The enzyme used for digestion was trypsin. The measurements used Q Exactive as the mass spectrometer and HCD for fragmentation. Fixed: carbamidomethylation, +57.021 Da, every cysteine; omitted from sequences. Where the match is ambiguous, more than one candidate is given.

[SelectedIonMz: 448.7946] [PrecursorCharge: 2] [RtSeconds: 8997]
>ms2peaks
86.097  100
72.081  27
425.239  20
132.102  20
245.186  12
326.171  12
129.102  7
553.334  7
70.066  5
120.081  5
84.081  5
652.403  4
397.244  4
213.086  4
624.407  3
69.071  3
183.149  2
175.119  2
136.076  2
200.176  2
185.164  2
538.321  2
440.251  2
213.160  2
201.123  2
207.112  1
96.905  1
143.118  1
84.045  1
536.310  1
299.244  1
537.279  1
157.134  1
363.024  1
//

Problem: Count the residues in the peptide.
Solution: The peptide is 8 residues long.

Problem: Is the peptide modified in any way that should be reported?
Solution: No, there is none to report.

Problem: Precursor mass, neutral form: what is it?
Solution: 895.575 Da; that is (m/z − 1.00728) times 2.

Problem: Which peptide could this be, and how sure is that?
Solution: {"KVPDIVIL": "fairly confident, 95%"}

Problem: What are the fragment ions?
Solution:
70.066	P immonium
72.081	V immonium
84.081	K-NH3 immonium
86.097	L/I immonium
132.102	y1
185.164	int IV-CO
200.176	a2
213.086	int PD
213.160	int IV
245.186	y2
326.171	int PDI
425.239	int VPDI
440.251	b4
536.310	b5-NH3
538.321	int PDIVI
553.334	b5
624.407	a6
652.403	b6

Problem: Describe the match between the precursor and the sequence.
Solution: Calculated m/z 448.7944 implies an error of +0.4 ppm.